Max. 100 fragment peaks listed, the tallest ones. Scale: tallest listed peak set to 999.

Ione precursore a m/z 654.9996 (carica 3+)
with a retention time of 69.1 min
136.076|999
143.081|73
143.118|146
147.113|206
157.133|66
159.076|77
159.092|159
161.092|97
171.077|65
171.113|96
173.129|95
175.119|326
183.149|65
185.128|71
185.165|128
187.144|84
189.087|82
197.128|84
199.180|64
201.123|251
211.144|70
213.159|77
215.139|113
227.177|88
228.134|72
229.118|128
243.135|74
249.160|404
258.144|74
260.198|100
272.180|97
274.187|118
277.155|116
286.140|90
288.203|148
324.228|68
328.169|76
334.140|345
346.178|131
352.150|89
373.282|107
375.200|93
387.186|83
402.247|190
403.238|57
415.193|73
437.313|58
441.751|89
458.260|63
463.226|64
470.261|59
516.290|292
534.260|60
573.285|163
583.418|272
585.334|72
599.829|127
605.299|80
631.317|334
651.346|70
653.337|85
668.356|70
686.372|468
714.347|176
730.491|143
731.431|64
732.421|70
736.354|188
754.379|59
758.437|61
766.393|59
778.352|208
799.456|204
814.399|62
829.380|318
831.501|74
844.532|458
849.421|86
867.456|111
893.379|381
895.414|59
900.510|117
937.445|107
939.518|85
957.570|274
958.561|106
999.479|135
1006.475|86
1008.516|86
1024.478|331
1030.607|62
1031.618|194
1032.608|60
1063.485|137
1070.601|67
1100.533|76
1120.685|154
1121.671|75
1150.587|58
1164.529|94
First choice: KSIEDILTGLDM(ox)DNGAVR
Estimated probability: 99%
Mods: oxidation on M12 | Calculated monoisotopic mass: 1961.9728 Da | Mass error: +2.1 ppm | Cleavages seen: 13 of 17 | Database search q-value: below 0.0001 | Neutral mass: 1961.977 Da
Peak identities: 175.119 y1+, 228.134 internal GAV, 274.187 y2+, 286.140 internal GLD, 387.186 internal TGLD, 402.247 y4+, 441.751 b8-H2O++, 458.260 b4+, 470.261 b9-H2O++, 516.290 y5+, 573.285 b5+, 631.317 y6+, 668.356 b6-H2O+, 686.372 b6+, 778.352 y7+, 799.456 b7+, 829.380 y8-CH4SO+, 893.379 y8+, 900.510 b8+, 939.518 b9-H2O+, 1006.475 y9+, 1063.485 y10+, 1070.601 b10+, 1100.533 y11-CH4SO+, 1164.529 y11+
Probable co-eluting peptide: STYINFPLLLK [z=2] - 147.113 y1+, 189.087 b2+, 260.198 y2+, 352.150 b3+, 373.282 y3+, 583.418 y5+, 730.491 y6+, 844.532 y7+, 1120.685 y9+

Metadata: Material from Maribacter sp. MAR_2009_72 was analysed. Conditions of this sample: strain: MAR_2009_72 (DSM 29384); material: cells; medium: HaHa_100V with 0.3 g/L casamino acids; treatment: galactose; dose: 2 g/L; time: harvest at OD600 0.25. Proteolysis: trypsin. Mass spectrometer Q Exactive HF, fragmentation HCD.